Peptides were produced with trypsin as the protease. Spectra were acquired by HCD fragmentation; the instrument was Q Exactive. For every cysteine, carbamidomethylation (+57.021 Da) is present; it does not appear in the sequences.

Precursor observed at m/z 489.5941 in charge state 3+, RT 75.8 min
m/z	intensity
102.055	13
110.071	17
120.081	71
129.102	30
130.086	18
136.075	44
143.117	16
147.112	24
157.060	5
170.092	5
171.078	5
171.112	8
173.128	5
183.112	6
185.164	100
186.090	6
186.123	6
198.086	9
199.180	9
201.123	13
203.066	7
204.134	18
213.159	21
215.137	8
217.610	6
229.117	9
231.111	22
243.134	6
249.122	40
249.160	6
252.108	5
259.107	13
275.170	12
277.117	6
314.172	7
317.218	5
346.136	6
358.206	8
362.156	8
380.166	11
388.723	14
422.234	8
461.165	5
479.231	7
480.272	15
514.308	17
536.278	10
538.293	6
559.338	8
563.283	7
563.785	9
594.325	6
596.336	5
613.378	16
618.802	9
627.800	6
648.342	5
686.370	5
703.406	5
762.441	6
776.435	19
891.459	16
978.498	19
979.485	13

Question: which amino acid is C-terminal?
It is lysine (K).

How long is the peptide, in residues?
12 residues long.

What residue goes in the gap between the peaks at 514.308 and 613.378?
With a residue mass of 99.068, valine (V) matches the gap of 99.070.

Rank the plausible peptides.
LVEFSDYVRPNK, probability 0.99

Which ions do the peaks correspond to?
102.055 is immonium E | 120.081 is immonium F | 129.102 is y1-18 | 130.086 is y1-17 | 136.075 is immonium Y | 147.112 is y1 | 185.164 is a2 | 201.123 is internal VE-28 | 203.066 is internal SD | 213.159 is b2 | 229.117 is internal VE | 249.122 is internal EF-28 | 259.107 is internal EF-18 | 277.117 is internal EF | 358.206 is y3 | 388.723 is y6(2+) | 514.308 is y4 | 563.283 is y9(2+) | 563.785 is y9(2+) isotope | 613.378 is y5 | 618.802 is y10-18(2+) | 627.800 is y10(2+) | 776.435 is y6 | 891.459 is y7 | 978.498 is y8

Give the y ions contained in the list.
y1, y3, y4, y5, y6, y7, y8, y9 and y10.